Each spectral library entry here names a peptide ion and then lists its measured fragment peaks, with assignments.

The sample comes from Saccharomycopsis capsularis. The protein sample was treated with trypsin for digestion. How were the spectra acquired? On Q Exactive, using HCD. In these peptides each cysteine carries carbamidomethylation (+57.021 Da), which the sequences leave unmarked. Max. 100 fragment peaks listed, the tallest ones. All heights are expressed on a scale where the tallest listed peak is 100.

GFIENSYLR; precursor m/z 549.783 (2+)
177.10:100 a2;120.08:86 immonium F;781.38:76 y6;652.34:70 y5;103.04:54
894.46:39 y7;205.10:34 b2;175.12:33 y1;239.09:32;215.14:30 internal IE-CO
136.08:22 immonium Y;129.10:19;538.30:17 y4;261.16:16 internal FI;243.13:13 internal IE
147.11:13;225.04:13;187.14:12;233.16:12 internal FI-CO;110.07:11
288.20:10 y2;764.37:10;295.10:9;167.06:9;185.16:9
102.06:9 immonium E;147.06:8;635.31:8 y5-NH3;103.08:8;299.06:8
267.12:8;763.37:7 y6-H2O;298.18:7;156.08:7;133.09:7
130.09:7;157.13:6;221.08:6;197.13:6;199.18:6
451.26:6 y3;237.12:6;186.12:5;271.18:5 y2-NH3;185.13:5
332.20:5;434.24:5 y3-NH3;318.18:5 b3;1043.47:5;143.12:5
805.83:5;101.07:4;960.42:4;1094.57:4;201.12:4
446.13:4;476.76:4;158.09:4 y1-NH3;512.48:4;541.89:4
313.37:4;159.09:4;163.10:4;120.07:4;313.12:4
104.05:3
Match confidence: 99%